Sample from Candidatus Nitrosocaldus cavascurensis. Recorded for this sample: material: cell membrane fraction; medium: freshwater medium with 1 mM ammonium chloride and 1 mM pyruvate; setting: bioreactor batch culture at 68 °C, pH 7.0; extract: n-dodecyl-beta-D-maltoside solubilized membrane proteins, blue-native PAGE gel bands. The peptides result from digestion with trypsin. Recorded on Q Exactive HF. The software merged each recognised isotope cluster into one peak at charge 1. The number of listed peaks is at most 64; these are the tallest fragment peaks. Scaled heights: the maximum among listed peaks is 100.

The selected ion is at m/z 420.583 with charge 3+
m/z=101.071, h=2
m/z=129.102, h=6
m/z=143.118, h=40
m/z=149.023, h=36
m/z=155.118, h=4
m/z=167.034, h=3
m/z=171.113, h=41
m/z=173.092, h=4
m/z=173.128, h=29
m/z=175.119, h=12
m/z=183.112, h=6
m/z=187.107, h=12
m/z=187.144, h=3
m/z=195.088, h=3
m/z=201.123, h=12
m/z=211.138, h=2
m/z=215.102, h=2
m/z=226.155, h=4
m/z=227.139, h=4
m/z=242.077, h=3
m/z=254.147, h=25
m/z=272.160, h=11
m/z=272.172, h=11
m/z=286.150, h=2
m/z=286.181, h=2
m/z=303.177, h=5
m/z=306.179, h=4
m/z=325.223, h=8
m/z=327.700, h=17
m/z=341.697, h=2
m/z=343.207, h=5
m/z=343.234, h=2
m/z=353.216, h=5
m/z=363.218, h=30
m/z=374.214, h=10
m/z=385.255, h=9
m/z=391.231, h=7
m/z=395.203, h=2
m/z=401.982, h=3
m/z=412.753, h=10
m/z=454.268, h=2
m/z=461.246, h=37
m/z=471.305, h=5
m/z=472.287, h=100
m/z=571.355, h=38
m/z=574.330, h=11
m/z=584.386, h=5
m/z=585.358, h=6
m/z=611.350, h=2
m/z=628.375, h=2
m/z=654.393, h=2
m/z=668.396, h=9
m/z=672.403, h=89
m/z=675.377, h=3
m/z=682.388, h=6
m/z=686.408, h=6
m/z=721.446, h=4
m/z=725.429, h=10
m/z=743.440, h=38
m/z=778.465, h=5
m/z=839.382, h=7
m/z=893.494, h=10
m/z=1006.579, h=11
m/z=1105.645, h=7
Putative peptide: KLTELTLSAQR
Probability: 0.90
Runners-up: none in contention
PTMs: none
Molecular formula: C54H98N16O18
Calculated mass: 1258.7245 Da
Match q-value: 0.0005
From protein: Phasin family protein (NCAV_1536, A0A2K5ASU2)
Location: 50-60
Measured neutral mass: 1258.727 Da
What each peak is: 101.071 Q immonium | 175.119 y1 | 286.150 y2-17 | 303.177 y2 | 325.223 b3-18 | 343.234 b3 | 374.214 y3 | 454.268 b4-18 | 461.246 y4 | 574.330 y5 | 585.358 b5 | 668.396 b6-18 | 675.377 y6 | 686.408 b6